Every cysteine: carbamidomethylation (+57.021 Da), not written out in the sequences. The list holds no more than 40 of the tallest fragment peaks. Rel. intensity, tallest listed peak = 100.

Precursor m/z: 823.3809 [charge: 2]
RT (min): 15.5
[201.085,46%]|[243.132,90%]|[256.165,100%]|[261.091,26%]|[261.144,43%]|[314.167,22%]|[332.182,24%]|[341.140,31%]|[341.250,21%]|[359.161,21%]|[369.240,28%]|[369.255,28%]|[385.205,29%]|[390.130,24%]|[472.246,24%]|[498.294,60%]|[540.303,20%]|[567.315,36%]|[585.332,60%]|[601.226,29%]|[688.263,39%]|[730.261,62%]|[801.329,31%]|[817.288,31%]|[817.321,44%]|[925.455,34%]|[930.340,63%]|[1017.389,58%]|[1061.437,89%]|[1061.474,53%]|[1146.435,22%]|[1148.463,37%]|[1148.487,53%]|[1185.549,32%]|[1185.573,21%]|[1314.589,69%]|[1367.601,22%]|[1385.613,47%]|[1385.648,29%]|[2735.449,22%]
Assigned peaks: int EA (201.085) | y2-H2O (243.132) | b3 (256.165) | int EM (261.091) | y2 (261.144) | y3-H2O (314.167) | y3 (332.182) | b4 (369.255) | b5 (498.294) | b6-H2O (567.315) | b6 (585.332) | int PGGEME (601.226) | b10 (925.455) | y10 (1061.437) | y11 (1148.487) | b12 (1185.549) | b13 (1314.589) | b14-H2O (1367.601) | b14 (1385.613)
ID: AAIIESPGGEMEEAEL
Certainty: 0.99
Alternatives: nothing close
Mods: none | Formula: C69H112N16O28S | Monoisotopic mass: 1644.7553 Da | Precursor error: -4.9 ppm | Share of listed intensity explained: 56% | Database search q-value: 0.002 | Neutral mass: 1644.747 Da | Residues the ladder does not order: A1-I3, P7-E10, M11-E12, E15-L16

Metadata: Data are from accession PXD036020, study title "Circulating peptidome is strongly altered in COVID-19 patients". The biological source of the sample is Homo sapiens. Sample details: material: citrate plasma; extract: peptides (anion exchange enrichment, C18 SPE); clinical group: SARS-CoV-2 negative control. No enzymatic digestion preceded the measurement of these peptides. Run on Q Exactive Plus.